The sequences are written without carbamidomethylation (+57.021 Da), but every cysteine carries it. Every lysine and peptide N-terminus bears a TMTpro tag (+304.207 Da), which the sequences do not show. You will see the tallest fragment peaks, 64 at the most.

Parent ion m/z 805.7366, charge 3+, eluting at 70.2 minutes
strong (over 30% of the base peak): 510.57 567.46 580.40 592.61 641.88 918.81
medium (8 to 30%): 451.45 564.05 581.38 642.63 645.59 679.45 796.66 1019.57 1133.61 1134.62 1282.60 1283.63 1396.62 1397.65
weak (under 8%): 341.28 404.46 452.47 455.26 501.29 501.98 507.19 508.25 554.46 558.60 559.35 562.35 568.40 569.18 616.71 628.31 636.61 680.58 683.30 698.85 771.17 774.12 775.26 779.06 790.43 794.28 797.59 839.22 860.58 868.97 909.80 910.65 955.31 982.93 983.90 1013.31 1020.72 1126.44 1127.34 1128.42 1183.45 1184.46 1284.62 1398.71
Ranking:
  VCCCELGVNPDQVEK (very high, 99%)
Modifications: only the fixed ones | Elemental formula: C88[13C]14H169N23[15N]4O33S3 | Precursor error: -0.4 ppm | Intensity explained: 78% | Bonds covered: 8 of 14 | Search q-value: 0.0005 | Protein's organism: Homo sapiens | Measured neutral mass: 2414.188 Da
Peak assignments:
451.45,y1
580.40,y2
679.45,y3
1019.57,y6
510.57,y6^2+
1133.61,y7
567.46,y7^2+
645.59,y9^2+
1013.31,b5
1126.44,b6
564.05,b6^2+
1183.45,b7
592.61,b7^2+
1282.60,b8
641.88,b8^2+
1396.62,b9
698.85,b9^2+
868.97,b12^2+
918.81,b13^2+
982.93,b14^2+
562.35,y2-H2O
790.43,y4-NH3
452.47,y1 isotope
581.38,y2 isotope
680.58,y3 isotope
1020.72,y6 isotope
1127.34,b6 isotope
1134.62,y7 isotope
1283.63,b8 isotope

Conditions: Sample from Homo sapiens. Sample conditions: material: cultured cells; health: pancreatic ductal adenocarcinoma (KRAS mutant); extract: total peptides (global proteome); multiplexed conditions: SCH772984 1 uM vs vehicle (DMSO), 1 h and 24 h; fraction: 15. For digestion, trypsin was used. Recorded with CID fragmentation (instrument: Orbitrap Fusion Lumos). Low-resolution MS/MS; allow 0.5 m/z on fragment masses.